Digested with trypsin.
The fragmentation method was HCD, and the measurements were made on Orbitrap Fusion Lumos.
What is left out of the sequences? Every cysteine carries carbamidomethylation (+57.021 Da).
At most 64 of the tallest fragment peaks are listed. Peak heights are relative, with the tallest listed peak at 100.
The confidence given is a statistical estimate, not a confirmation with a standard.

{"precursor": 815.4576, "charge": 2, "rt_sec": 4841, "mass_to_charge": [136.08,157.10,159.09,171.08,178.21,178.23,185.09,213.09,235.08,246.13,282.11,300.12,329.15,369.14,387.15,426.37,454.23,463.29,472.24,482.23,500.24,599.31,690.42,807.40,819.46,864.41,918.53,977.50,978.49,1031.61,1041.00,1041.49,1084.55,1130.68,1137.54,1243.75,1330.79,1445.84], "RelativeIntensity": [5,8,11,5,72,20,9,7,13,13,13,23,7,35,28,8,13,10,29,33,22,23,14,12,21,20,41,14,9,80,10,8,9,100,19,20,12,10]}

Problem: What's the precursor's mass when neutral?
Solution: By the relation M = (m/z − 1.00728) × 2, M is 1628.901 Da.

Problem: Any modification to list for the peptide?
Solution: Yes (deamidation on N3).

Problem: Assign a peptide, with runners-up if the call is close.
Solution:
1) SPN[Deamidated]SIVIVENLTSKK | 99%

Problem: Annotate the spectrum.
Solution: {"a2": 157.10, "b2": 185.09, "internal-PN[Deamidated]": 213.09, "b3-H2O": 282.11, "b3": 300.12, "b4-H2O": 369.14, "b4": 387.15, "y4": 463.29, "a5": 472.24, "b5-H2O": 482.23, "b5": 500.24, "b6": 599.31, "y6": 690.42, "y7": 819.46, "y8": 918.53, "y9": 1031.61, "y10": 1130.68, "y11": 1243.75, "y12": 1330.79, "y13": 1445.84}

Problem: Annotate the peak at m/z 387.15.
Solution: Ion b4 is the peak at m/z 387.15: the first 4 residues (SPNS), charge 1+.